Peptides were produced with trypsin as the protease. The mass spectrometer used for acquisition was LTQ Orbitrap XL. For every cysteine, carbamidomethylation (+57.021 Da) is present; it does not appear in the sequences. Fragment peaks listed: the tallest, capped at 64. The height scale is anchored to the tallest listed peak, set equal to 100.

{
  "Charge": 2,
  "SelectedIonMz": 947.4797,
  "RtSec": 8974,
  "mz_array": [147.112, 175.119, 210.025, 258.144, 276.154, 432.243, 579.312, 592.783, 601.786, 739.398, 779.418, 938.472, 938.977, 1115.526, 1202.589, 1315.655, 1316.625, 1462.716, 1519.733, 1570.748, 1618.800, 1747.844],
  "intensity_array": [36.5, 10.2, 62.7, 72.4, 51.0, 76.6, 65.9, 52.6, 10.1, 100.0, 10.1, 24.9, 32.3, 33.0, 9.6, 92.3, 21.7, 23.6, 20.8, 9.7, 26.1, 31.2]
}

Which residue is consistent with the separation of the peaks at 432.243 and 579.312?
A difference of 147.069 is observed; it matches phenylalanine (F), residue mass 147.068.

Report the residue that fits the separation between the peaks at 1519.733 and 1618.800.
They sit 99.067 apart, and that matches valine (V) (residue mass 99.068).

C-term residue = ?
K, that is, lysine.

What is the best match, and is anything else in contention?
{"TAEDERTLQASIFGVEK": 0.99}

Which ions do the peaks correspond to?
y1 147.112, y2 276.154, y4 432.243, y5 579.312, y7 779.418, y13++ 739.398, b10 1115.526, b11++ 601.786, b12 1315.655, b13 1462.716, b14 1519.733, b15 1618.800, b16 1747.844, y2-H2O 258.144, b11-H2O++ 592.783, p-H2O++ 938.472, p-H2O++ 13C 938.977

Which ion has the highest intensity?
m/z 739.398 = y13++; the last 13 residues (ERTLQASIFGVEK), charge 2+.